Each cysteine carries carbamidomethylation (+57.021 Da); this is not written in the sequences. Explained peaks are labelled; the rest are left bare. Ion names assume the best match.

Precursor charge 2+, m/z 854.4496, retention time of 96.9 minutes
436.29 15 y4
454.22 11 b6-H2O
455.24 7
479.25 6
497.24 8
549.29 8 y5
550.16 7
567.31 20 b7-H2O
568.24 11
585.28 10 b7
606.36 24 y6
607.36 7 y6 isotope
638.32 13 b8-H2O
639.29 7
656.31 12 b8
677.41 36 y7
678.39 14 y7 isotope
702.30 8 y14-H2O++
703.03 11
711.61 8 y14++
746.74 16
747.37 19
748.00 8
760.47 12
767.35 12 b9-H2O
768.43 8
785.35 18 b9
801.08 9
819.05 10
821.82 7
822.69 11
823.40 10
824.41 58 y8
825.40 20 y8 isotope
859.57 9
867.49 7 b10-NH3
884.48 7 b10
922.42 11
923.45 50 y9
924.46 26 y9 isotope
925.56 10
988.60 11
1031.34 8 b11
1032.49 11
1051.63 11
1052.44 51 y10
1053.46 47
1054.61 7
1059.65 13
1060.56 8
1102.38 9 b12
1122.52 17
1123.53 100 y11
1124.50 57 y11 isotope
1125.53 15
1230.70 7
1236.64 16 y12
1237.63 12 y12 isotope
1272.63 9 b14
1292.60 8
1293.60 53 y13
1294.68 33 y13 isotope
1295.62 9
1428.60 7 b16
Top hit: SGAAQGLAEVM[+15.9949]AGLGVEK[+4.0251], 99%
Calculated mass: 1706.8811 Da
Backbone bonds with an ion: 12 of 17
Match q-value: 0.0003
Protein: Stalled ribosome sensor GCN1 (GCN1, Q92616)
Organism: Homo sapiens
Measured neutral mass: 1706.885 Da
Residues whose order the peaks leave open: S1-A4, G15-V16, E17-K18

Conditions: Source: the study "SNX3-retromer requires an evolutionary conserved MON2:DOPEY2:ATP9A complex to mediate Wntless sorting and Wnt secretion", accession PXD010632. Taxon: Homo sapiens. Proteins were proteolysed with trypsin. Data were collected with CID fragmentation on LTQ Orbitrap Velos. Low-resolution MS/MS; allow 0.5 m/z on fragment masses.